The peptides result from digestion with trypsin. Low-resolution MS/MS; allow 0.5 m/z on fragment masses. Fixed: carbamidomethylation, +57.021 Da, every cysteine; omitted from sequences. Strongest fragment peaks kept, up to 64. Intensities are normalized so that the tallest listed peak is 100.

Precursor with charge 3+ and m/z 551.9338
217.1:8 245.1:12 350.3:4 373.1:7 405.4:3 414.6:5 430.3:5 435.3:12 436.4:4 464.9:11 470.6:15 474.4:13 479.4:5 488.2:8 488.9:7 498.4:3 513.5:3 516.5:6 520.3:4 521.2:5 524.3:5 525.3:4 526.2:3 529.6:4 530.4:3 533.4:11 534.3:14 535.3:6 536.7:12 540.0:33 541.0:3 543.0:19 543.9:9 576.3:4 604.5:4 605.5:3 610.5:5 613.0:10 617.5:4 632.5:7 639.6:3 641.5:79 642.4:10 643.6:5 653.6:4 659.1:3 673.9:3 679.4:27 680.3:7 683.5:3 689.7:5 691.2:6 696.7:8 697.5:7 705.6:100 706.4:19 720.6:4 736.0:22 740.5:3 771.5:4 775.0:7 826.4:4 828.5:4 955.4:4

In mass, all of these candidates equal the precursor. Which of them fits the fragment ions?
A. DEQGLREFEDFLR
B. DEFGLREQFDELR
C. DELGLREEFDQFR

The peptide is DEQGLREFEDFLR (A). A count of matched b and y ions gives 18 for A, 6 for B and 3 for C.

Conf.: 99%
What each peak is: a2 at 217.1, b2 at 245.1, b6 2+ at 350.3, b3 at 373.1, y3 at 435.3, y3 iso1 at 436.4, y11 3+ at 470.6, b8 2+ at 488.2, y9 2+ at 613.0, y10 2+ at 641.5, y5 at 679.4, y5 iso1 at 680.3, y11 2+ at 705.6, b12 2+ at 740.5, y6 at 826.4, b7 at 828.5, y7 at 955.4